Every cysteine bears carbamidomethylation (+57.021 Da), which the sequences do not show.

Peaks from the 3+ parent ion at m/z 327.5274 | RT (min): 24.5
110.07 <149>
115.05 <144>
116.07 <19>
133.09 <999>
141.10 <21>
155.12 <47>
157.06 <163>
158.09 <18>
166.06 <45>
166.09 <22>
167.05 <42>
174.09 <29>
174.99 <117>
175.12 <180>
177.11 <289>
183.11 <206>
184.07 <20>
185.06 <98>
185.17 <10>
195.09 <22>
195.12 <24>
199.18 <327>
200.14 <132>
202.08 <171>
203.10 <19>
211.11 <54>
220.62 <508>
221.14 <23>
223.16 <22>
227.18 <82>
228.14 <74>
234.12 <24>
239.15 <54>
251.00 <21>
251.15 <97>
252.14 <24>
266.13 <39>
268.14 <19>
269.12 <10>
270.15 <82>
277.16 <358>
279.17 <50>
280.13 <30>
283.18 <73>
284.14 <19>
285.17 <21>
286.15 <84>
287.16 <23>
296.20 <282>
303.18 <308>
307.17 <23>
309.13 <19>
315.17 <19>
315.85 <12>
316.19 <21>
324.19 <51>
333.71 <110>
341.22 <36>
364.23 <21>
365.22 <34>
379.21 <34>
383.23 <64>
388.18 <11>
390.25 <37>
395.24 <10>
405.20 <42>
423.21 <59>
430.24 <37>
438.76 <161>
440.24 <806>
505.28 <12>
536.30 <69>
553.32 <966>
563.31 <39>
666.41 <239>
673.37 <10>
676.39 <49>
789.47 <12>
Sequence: SNLIIHQR (70%) / SNLILHQR (30%)
Interpreted peaks, taking the likeliest candidate:
mz,ion
110.07,immonium H
158.09,y1-NH3
174.09,a2
175.12,y1
184.07,b2-H2O
185.06,b2-NH3
199.18,internal LI-CO
200.14,internal NL-CO
202.08,b2
220.62,y3++
223.16,internal IH-CO
227.18,internal LI
228.14,internal NL
251.15,internal IH
266.13,internal HQ
277.16,y4++
285.17,y2-H2O
286.15,y2-NH3
303.18,y2
315.17,b3
333.71,y5++
341.22,internal NLI
364.23,internal IIH
379.21,internal IHQ
390.25,y6++
423.21,y3-NH3
438.76,y7-NH3++
440.24,y3
536.30,y4-NH3
553.32,y4
666.41,y5

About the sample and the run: Species: Homo sapiens. The proteins were cleaved with trypsin. Fragmentation was done with HCD.